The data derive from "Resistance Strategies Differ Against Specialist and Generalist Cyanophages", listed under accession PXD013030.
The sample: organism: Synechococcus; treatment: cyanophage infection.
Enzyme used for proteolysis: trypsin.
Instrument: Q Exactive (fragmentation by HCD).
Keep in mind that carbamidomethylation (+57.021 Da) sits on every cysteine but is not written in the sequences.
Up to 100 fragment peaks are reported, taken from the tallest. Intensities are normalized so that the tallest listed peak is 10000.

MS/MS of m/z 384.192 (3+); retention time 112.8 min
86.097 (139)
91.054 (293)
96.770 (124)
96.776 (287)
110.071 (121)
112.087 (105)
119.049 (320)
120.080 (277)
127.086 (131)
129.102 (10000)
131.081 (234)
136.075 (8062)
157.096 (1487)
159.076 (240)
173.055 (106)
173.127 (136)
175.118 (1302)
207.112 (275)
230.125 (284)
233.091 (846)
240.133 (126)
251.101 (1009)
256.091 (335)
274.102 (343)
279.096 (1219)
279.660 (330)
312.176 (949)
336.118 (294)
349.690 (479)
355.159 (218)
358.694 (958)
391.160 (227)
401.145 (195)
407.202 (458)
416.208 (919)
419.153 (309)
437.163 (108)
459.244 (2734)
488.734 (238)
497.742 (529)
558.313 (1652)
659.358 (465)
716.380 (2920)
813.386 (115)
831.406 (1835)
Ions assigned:
110.071,imm H
112.087,imm R-NH3
120.080,imm F
129.102,a2+
131.081,int(GT-CO)
136.075,imm Y
157.096,b2+
159.076,int(GT)
173.055,int(DG)
175.118,y1+
230.125,y3++
251.101,int(YD-CO)
256.091,int(DGT-H2O)
274.102,int(DGT)
279.096,int(YD)
279.660,y4++
312.176,y2+
336.118,int(YDG)
349.690,y6-H2O++
358.694,y6++
407.202,y7-H2O++
416.208,y7++
437.163,int(YDGT)
459.244,y3+
497.742,y8++
558.313,y4+
659.358,y5+
716.380,y6+
831.406,y7+
Possible sequences:
- GVYDGTVFHR - firm
Formula: C52H75N15O15
Calculated monoisotopic mass: 1149.5567 Da
Matched intensity: 91%
Bond coverage: 8 of 9
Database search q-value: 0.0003
Observed mass: 1149.554 Da
Order taken from the database: G1-V2